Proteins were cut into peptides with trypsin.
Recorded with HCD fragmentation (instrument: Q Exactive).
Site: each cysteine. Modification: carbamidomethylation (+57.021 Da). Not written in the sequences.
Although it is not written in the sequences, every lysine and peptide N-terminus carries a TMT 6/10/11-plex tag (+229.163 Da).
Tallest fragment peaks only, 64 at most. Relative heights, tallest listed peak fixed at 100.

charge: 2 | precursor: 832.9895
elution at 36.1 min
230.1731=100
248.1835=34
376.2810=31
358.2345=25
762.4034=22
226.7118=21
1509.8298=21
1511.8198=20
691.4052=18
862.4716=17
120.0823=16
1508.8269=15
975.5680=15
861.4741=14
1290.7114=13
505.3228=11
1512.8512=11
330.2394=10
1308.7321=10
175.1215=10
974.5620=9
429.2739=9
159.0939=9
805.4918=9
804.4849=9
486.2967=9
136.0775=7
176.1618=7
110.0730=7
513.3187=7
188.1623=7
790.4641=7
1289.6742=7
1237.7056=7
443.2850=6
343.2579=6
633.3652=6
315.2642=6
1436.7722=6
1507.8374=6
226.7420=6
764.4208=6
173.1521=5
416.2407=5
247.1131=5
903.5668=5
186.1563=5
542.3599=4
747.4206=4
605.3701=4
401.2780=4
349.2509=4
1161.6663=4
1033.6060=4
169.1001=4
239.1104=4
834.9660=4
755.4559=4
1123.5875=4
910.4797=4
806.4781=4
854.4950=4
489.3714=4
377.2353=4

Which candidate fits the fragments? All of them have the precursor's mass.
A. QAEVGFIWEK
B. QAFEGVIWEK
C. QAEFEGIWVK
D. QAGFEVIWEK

Select D (QAGFEVIWEK). Series b and y, matched ions: 9 for A, 11 for B, 4 for C and 13 for D.

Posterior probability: 0.99
Assignments:
  120.0823 imm. F
  159.0939 imm. W
  230.1731 intact tag
  330.2394 a1
  358.2345 b1
  376.2810 y1
  401.2780 a2
  429.2739 b2
  443.2850 y5-H2O^2+
  486.2967 b3
  505.3228 y2
  605.3701 a4
  633.3652 b4
  691.4052 y3
  762.4034 b5
  804.4849 y4
  805.4918 y4 isotope
  861.4741 b6
  903.5668 y5
  974.5620 b7
  1161.6663 y7-H2O
  1289.6742 b9
  1290.7114 y9-NH3